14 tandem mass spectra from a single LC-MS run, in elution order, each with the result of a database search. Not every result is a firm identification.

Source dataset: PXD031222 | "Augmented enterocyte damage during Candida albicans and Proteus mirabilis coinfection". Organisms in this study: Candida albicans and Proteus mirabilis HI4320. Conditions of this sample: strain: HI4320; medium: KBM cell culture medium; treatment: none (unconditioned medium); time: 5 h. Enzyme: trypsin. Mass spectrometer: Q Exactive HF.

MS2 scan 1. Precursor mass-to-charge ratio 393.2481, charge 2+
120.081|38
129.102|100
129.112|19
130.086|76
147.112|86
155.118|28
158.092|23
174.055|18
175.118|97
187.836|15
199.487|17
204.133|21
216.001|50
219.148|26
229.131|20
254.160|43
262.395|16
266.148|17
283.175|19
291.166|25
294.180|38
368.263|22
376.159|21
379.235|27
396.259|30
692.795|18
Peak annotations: 147.11 [y1 +K], 204.13 [y2 +G], 291.17 [y3 +S], 155.12 [b1 +[Delta:H(2)C(2)]-K], 283.18 [b3 +GA], 396.26 [b4 +I], 129.10 [y1-18], 130.09 [y1-17], 266.15 [b3-17], 379.24 [b4-17], 368.26 [a4]
Leading candidate: [Delta:H(2)C(2)]-KGAIVSGK
Estimated confidence: strong
Cleavages seen: 6 of 7 | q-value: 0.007

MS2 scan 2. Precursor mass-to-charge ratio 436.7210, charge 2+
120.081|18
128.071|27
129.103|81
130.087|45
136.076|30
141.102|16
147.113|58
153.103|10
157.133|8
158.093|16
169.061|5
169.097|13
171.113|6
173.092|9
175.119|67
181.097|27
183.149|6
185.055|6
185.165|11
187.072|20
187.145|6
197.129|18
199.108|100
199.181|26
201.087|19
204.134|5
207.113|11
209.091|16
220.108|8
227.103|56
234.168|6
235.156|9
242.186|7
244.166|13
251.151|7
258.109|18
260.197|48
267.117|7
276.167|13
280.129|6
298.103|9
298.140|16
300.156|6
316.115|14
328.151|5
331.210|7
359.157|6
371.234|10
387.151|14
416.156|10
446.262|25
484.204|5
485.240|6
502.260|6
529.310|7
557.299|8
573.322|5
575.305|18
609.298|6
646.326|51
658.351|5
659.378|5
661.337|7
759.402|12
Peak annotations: 147.11 [y1 +K], 260.20 [y2 +L], 446.26 [y4 +GE], 575.31 [y5 +E], 227.10 [b2 +[Delta:H(2)C(2)]-EA], 298.14 [b3 +A], 484.20 [b5 +EG], 129.10 [y1-18], 130.09 [y1-17], 242.19 [y2-18], 371.23 [y3-18], 557.30 [y5-18], 209.09 [b2-18], 280.13 [b3-18], 128.07 [a1], 199.11 [a2], 258.11 [int AEG], 298.10 [int EGE-18], 300.16 [int GEL], 316.12 [int EGE], 387.15 [int AEGE]
Leading candidate: [Delta:H(2)C(2)]-EAAEGELK
Estimated confidence: moderate

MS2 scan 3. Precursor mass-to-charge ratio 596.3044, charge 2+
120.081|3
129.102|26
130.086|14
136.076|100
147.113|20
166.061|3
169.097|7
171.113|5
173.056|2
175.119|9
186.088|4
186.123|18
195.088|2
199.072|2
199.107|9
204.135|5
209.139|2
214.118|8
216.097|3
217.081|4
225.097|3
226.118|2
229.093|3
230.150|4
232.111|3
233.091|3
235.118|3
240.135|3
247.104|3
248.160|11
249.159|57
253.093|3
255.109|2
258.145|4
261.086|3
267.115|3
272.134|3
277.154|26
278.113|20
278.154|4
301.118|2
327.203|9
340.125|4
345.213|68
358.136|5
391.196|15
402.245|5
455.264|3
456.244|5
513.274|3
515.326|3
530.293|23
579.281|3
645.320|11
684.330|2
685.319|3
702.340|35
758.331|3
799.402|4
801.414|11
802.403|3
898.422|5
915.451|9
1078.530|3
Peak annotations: 147.11 [y1 +K], 248.16 [y2 +T], 345.21 [y3 +P], 530.29 [y5 +GQ], 645.32 [y6 +N[Deamidated]], 702.34 [y7 +G], 801.41 [y8 +V], 915.45 [y9 +N], 277.15 [b2 +IY], 391.20 [b3 +N], 129.10 [y1-18], 130.09 [y1-17], 230.15 [y2-18], 327.20 [y3-18], 455.26 [y4-18], 456.24 [y4-17], 684.33 [y7-18], 685.32 [y7-17], 898.42 [y9-17], 249.16 [a2], 171.11 [int PT-28], 173.06 [int GN[Deamidated]], 186.09 [int GQ], 186.12 [int NV-28], 199.11 [int PT], 214.12 [int NV], 226.12 [int QP], 278.11 [int YN], 358.14 [int GN[Deamidated]GQ], 136.08 [immonium Y]
Leading candidate: IYNVGN[Deamidated]GQPTK
Estimated confidence: very strong
Cleavages seen: 8 of 10 | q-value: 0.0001

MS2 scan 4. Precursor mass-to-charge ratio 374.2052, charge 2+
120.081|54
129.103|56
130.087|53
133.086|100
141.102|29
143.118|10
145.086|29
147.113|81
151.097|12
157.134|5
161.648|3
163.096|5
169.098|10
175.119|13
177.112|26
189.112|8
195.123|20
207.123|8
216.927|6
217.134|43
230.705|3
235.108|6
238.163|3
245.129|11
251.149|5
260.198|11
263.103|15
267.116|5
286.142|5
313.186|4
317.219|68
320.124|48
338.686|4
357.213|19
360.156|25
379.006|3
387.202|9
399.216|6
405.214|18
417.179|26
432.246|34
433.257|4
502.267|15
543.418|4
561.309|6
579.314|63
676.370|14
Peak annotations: 147.11 [y1 +K], 260.20 [y2 +L], 317.22 [y3 +G], 432.25 [y4 +N[Deamidated]], 579.31 [y5 +F], 676.37 [y6 +P], 338.69 [y6(2+)], 169.10 [b2 +AP], 129.10 [y1-18], 130.09 [y1-17], 141.10 [a2], 217.13 [int PF-28], 235.11 [int FN[Deamidated]-28], 245.13 [int PF], 263.10 [int FN[Deamidated]], 286.14 [int N[Deamidated]GL], 320.12 [int FN[Deamidated]G], 360.16 [int PFN[Deamidated]], 417.18 [int PFN[Deamidated]G], 120.08 [immonium F]
Leading candidate: APFN[Deamidated]GLK
Estimated confidence: very strong
Cleavages seen: 6 of 6 | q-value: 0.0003

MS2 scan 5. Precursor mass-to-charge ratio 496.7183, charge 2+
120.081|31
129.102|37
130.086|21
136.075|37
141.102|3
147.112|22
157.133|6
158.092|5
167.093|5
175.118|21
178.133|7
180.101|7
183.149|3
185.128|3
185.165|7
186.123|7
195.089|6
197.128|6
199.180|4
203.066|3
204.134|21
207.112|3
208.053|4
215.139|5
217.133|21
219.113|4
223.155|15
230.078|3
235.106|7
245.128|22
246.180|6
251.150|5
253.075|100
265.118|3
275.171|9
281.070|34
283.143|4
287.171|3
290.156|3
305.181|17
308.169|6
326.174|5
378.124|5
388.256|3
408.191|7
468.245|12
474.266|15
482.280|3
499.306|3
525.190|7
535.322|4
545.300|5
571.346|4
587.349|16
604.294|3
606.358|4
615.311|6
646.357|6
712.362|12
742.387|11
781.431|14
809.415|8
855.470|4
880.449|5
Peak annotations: 147.11 [y1 +K], 204.13 [y2 +G], 305.18 [y3 +T], 468.25 [y4 +Y], 615.31 [y5 +F], 712.36 [y6 +P], 281.07 [b2 +C[Pyro-carbamidomethyl]H], 378.12 [b3 +P], 525.19 [b4 +F], 129.10 [y1-18], 130.09 [y1-17], 186.12 [y2-18], 287.17 [y3-18], 253.08 [a2], 217.13 [int PF-28], 245.13 [int PF], 265.12 [int YT], 408.19 [int PFY], 120.08 [immonium F], 136.08 [immonium Y]
Leading candidate: C[Pyro-carbamidomethyl]HPFYTGK
Estimated confidence: moderate

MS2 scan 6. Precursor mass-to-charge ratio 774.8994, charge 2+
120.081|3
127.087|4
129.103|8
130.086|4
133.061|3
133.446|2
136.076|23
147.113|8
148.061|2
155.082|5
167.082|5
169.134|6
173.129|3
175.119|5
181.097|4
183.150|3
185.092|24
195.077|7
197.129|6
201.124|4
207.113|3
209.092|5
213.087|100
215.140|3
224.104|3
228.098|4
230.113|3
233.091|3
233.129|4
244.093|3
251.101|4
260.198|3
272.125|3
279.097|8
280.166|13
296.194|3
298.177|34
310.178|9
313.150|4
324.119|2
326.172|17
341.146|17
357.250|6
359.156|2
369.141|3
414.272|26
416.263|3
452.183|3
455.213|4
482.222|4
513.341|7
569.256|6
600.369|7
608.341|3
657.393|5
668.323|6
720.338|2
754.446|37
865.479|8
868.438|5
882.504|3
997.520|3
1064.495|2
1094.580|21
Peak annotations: 147.11 [y1 +K], 260.20 [y2 +I], 357.25 [y3 +P], 414.27 [y4 +G], 513.34 [y5 +V], 600.37 [y6 +S], 657.39 [y7 +G], 754.45 [y8 +P], 882.50 [y9 +Q], 997.52 [y10 +D], 1094.58 [y11 +P], 213.09 [b2 +[Delta:H(2)C(2)]-EG], 326.17 [b3 +I], 455.21 [b4 +E], 129.10 [y1-18], 130.09 [y1-17], 865.48 [y9-17], 195.08 [b2-18], 185.09 [a2], 298.18 [a3], 127.09 [int PG-28], 155.08 [int PG], 244.09 [int DQ], 341.15 [int PDQ]
Leading candidate: [Delta:H(2)C(2)]-EGIEPDQPGSVGPIK
Estimated confidence: strong
Cleavages seen: 13 of 14 | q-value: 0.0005

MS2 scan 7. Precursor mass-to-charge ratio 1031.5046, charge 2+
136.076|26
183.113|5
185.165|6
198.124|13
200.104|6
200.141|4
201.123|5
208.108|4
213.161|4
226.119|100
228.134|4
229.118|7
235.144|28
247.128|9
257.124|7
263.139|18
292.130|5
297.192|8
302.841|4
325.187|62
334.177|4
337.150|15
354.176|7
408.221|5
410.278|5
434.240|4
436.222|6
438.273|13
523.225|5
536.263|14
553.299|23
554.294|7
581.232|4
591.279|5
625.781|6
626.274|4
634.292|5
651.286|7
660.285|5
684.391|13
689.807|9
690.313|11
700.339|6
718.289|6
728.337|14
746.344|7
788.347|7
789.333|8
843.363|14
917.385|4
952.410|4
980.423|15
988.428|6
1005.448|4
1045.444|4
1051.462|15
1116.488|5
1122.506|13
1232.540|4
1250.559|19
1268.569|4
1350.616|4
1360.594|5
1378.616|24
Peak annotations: 247.13 [y2 +DI], 684.39 [y6], 263.14 [b2 +VY], 334.18 [b3 +A], 591.28 [b6 +GAE], 728.34 [b7 +H], 843.36 [b8 +N[Deamidated]], 980.42 [b9 +H], 1051.46 [b10 +A], 1122.51 [b11 +A], 1250.56 [b12 +Q], 625.78 [b12(2+)], 1378.62 [b13 +Q], 689.81 [b13(2+)], 229.12 [y2-18], 1232.54 [b12-18], 1360.59 [b13-18], 235.14 [a2], 700.34 [a7], 1350.62 [a13], 200.10 [int AGA], 292.13 [int YAG], 325.19 [int PQV], 354.18 [int QQP], 438.27 [int PQVL], 553.30 [int PQVLD], 136.08 [immonium Y], 690.31 [b13(2+)+i]
Leading candidate: VYAGAEHN[Deamidated]HAAQQPQVLDI
Estimated confidence: very strong
Cleavages seen: 11 of 18 | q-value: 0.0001

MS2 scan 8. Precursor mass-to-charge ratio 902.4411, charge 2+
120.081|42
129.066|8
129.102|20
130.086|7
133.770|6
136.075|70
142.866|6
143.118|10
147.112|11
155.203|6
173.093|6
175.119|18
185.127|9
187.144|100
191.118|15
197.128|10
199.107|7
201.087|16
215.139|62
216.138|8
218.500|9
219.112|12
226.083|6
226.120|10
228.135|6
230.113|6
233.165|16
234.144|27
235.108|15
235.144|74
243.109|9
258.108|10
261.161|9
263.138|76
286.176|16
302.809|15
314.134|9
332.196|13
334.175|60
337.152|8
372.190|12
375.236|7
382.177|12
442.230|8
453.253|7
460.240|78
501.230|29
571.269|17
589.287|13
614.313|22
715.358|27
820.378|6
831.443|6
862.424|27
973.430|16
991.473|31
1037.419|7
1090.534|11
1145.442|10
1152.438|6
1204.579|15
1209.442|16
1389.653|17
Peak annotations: 147.11 [y1 +K], 372.19 [y4 +N[Ammonia-loss]GA], 501.23 [y5 +E], 614.31 [y6 +I], 715.36 [y7 +T], 862.42 [y8 +F], 991.47 [y9 +E], 1090.53 [y10 +V], 1204.58 [y11 +N], 1389.65 [y13 +GQ], 215.14 [b2 +TL], 286.18 [b3 +A], 129.10 [y1-18], 130.09 [y1-17], 197.13 [b2-18], 187.14 [a2], 226.08 [int N[Ammonia-loss]GA], 258.11 [int AEG], 120.08 [immonium F]
Leading candidate: TLAEGQNVEFTIEN[Ammonia-loss]GAK
Estimated confidence: moderate

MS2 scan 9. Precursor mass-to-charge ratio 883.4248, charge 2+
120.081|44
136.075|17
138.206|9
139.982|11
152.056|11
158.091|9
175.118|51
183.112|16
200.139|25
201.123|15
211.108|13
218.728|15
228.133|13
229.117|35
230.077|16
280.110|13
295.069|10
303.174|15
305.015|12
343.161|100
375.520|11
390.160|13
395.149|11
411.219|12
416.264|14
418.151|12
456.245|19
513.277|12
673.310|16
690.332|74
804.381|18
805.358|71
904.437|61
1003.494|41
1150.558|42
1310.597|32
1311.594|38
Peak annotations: 175.12 [y1 +R], 303.17 [y2 +Q], 416.26 [y3 +L], 690.33 [y5 +C[Carbamidomethyl]N], 805.36 [y6 +N[Deamidated]], 904.44 [y7 +V], 1003.49 [y8 +V], 1150.56 [y9 +F], 1310.60 [y10 +C[Carbamidomethyl]], 229.12 [b2 +LD], 343.16 [b3 +N], 456.25 [b4 +L], 158.09 [y1-17], 513.28 [y4-17], 673.31 [y5-17], 211.11 [b2-18], 201.12 [a2], 200.14 [int NL-28], 228.13 [int NL], 230.08 [int DN], 120.08 [immonium F], 1311.59 [y10+i]
Leading candidate: LDNLC[Carbamidomethyl]FVVN[Deamidated]C[Carbamidomethyl]NLQR
Estimated confidence: very strong
Cleavages seen: 11 of 13 | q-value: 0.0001

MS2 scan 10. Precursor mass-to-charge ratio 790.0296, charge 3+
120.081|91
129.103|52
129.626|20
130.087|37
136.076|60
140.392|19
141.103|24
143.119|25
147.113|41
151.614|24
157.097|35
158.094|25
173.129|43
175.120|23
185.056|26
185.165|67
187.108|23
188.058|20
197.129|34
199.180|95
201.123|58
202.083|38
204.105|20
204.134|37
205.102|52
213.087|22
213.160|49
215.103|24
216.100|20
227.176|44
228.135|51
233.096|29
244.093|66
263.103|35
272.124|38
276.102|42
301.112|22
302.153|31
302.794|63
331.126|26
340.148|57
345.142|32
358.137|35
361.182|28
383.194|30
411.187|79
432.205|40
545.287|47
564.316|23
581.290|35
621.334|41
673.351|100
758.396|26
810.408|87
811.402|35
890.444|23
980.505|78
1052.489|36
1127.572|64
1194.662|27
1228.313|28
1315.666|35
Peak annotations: 276.10 [y2 +PC[Carbamidomethyl]], 432.21 [y3 +R], 545.29 [y4 +I], 673.35 [y5 +Q], 810.41 [y6 +H], 980.51 [y8 +GL], 1127.57 [y9 +F], 1315.67 [y11 +ST], 201.12 [b2 +IS], 173.13 [a2], 331.13 [int SNE], 345.14 [int NET], 120.08 [immonium F]
Leading candidate: ISNETMFDDSTFGLHQIRPC[Carbamidomethyl]
Estimated confidence: strong
Cleavages seen: 9 of 19 | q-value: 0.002

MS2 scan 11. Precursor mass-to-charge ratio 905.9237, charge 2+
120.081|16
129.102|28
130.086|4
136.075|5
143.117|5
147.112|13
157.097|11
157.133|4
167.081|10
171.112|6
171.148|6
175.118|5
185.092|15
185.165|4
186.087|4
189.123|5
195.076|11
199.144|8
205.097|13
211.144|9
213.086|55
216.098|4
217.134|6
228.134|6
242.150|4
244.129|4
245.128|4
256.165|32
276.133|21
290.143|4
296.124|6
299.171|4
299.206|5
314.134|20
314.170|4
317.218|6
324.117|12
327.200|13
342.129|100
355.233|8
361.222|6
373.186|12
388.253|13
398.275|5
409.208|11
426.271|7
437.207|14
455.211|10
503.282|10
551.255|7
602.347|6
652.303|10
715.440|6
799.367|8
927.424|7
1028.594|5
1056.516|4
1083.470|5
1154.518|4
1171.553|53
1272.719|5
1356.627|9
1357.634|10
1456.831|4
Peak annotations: 290.14 [y2 +RD], 437.21 [y3 +F], 551.26 [y4 +N], 652.30 [y5 +T], 799.37 [y6 +F], 927.42 [y7 +Q], 1171.55 [y9 +PF], 1356.63 [y11 +GQ], 213.09 [b2 +[Delta:H(2)C(2)]-EG], 342.13 [b3 +E], 455.21 [b4 +L], 1154.52 [y9-17], 195.08 [b2-18], 324.12 [b3-18], 185.09 [a2], 314.13 [a3], 143.12 [int LG-28], 171.11 [int LG], 186.09 [int GQ], 216.10 [int TN], 217.13 [int PF-28], 245.13 [int PF], 276.13 [int FQ], 299.17 [int LGQ], 373.19 [int QPF], 120.08 [immonium F], 1357.63 [y11+i]
Leading candidate: [Delta:H(2)C(2)]-EGELGQPFQFTNFRD
Estimated confidence: strong
Cleavages seen: 10 of 14 | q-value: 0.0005

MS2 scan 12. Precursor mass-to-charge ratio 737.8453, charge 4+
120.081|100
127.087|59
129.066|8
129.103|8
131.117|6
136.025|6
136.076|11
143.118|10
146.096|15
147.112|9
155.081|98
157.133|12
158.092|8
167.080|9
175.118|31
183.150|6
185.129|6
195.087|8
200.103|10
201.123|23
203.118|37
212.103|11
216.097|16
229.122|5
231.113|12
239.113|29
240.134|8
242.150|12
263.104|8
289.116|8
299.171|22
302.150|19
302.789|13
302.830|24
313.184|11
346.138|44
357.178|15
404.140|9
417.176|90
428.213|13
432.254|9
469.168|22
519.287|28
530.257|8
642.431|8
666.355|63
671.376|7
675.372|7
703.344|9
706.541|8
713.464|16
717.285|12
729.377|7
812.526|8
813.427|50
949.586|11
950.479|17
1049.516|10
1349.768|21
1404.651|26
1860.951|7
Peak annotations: 175.12 [y1 +R], 432.25 [y4 +SVA], 519.29 [y5 +S], 666.36 [y6 +F], 813.43 [y7 +F], 950.48 [y8 +H], 1404.65 [y12], 155.08 [b2 +[Delta:H(2)C(2)]-AG], 302.15 [b3 +F], 417.18 [b4 +D], 530.26 [b5 +I], 158.09 [y1-17], 127.09 [a2], 200.10 [int QA], 212.10 [int PN], 239.11 [int TH], 242.15 [int IQ], 263.10 [int FD], 299.17 [int QAV], 313.18 [int IQA], 357.18 [int DIQ], 428.21 [int DIQA], 469.17 [int HTDD], 120.08 [immonium F]
Leading candidate: [Delta:H(2)C(2)]-AGFDIQAVFTHTDDPNENHFFSSVAR
Estimated confidence: weak

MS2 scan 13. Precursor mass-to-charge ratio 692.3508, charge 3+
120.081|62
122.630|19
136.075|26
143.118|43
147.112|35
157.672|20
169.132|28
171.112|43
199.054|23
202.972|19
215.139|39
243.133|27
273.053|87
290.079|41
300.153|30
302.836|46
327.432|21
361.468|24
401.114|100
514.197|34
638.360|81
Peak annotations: 147.11 [y1 +K], 638.36 [y6], 273.05 [b2 +C[Pyro-carbamidomethyl]E], 401.11 [b3 +Q], 514.20 [b4 +L], 143.12 [int LG-28], 171.11 [int LG], 215.14 [int IE-28], 243.13 [int IE], 300.15 [int GIE], 120.08 [immonium F]
Leading candidate: C[Pyro-carbamidomethyl]EQLGIELLNFHPGSHLK
Estimated confidence: weak

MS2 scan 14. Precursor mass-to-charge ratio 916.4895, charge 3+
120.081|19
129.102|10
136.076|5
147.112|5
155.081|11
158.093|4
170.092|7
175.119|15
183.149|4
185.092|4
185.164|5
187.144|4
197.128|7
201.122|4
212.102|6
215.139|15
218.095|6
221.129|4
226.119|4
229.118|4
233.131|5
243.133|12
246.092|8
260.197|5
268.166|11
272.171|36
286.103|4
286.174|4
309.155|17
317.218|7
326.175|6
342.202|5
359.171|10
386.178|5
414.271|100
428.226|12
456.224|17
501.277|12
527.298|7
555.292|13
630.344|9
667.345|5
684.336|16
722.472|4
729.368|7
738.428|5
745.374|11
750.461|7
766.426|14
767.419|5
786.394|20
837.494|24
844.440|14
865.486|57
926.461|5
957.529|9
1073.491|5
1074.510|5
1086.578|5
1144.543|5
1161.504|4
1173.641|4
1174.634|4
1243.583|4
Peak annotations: 147.11 [y1 +K], 260.20 [y2 +L], 317.22 [y3 +G], 414.27 [y4 +P], 630.34 [y6 +TD], 745.37 [y7 +D], 844.44 [y8 +V], 957.53 [y9 +I], 1086.58 [y10 +E], 386.18 [b3 +DNR], 667.35 [b6 +PIA], 766.43 [b7 +V], 865.49 [b8 +V], 1173.64 [b11 +PPN], 129.10 [y1-18], 738.43 [a7], 837.49 [a8], 268.17 [int PGL], 309.16 [int PPN], 342.20 [int VEL], 359.17 [int PNF], 456.22 [int PPNF], 555.29 [int PPNFV], 684.34 [int PPNFVE], 120.08 [immonium F]
Leading candidate: DNRPIAVVPPNFVELEIVDTDPGLK
Estimated confidence: very strong
Cleavages seen: 14 of 24 | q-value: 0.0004